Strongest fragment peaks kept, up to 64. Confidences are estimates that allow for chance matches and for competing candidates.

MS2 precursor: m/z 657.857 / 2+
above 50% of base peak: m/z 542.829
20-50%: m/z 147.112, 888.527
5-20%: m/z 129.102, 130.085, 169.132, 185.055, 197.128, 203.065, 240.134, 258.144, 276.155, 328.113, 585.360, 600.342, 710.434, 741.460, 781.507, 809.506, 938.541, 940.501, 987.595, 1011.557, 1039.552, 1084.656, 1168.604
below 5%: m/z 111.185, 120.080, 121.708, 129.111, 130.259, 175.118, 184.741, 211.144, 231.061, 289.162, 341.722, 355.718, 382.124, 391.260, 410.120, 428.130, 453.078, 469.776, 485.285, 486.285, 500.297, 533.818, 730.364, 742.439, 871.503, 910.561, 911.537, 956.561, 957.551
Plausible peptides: {"DDPVFRPLVEK": "99%"}
Mods: none
Calculated monoisotopic mass: 1313.6980 Da
Intensity explained: 73%
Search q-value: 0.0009
Neutral mass: 1313.699 Da
Termini: one end was not made by the enzyme
Fragment ions:
120.080 → imm(F)
129.102 → y1-H2O
130.085 → y1-NH3
147.112 → y1
169.132 → int. PV-CO
197.128 → int. PV
203.065 → a2
211.144 → int. PL
231.061 → b2
258.144 → y2-H2O
276.155 → y2
328.113 → b3
500.297 → int. PVFR
533.818 → y9-H2O²⁺
542.829 → y9²⁺
585.360 → y5
600.342 → y10²⁺
710.434 → int. PVFRPL
741.460 → y6
871.503 → y7-NH3
888.527 → y7
940.501 → b8
987.595 → y8
1011.557 → a9
1039.552 → b9
1084.656 → y9
1168.604 → b10

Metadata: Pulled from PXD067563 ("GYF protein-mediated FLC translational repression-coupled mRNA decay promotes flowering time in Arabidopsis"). In terms of species, the sample is from Arabidopsis thaliana. Recorded for this sample: material: seedlings; time: 1 week old; genotype: wild type; treatment: GFP-Trap pull-down; extract: GFP-Trap immunoprecipitate, on-bead digest. Digestion was done with trypsin. Measured on Orbitrap Eclipse (HCD).